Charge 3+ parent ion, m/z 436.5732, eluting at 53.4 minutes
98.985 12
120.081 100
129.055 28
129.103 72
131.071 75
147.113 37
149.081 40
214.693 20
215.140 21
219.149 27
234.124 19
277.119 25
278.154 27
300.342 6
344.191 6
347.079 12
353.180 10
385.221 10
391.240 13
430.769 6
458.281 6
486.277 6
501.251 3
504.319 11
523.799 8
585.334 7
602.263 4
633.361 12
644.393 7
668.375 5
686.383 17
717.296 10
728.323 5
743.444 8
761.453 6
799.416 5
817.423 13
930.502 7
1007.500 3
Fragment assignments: 147.113 y1+, 278.154 y2+, 391.240 y3+, 504.319 y4+, 633.361 y5+, 761.453 y6+, 430.769 y7++, 523.799 y9++, 129.103 y1-H2O+, 743.444 y6-H2O+, 486.277 y8-H2O++, 234.124 a2+, 120.081 imm F
Match: NFGEVKELIMK 99%
PTMs: none
Formula: C59H98N14O17S
Precursor error: +1.7 ppm
Matched intensity: 46%
Backbone bonds with an ion: 8 of 10
Protein: Long-chain-fatty-acid--CoA ligase (PF3D7_0525100, Q8I3L4)
Location: 82-92
Organism: Plasmodium falciparum
Neutral mass: 1306.698 Da
Residues the ladder does not order: N1-F2, G3-E4

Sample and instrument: Organism of origin: Plasmodium falciparum 3D7. Sample details: strain: 3D7. Protease used: trypsin. Spectra were acquired by HCD fragmentation; the instrument was Q Exactive HF-X.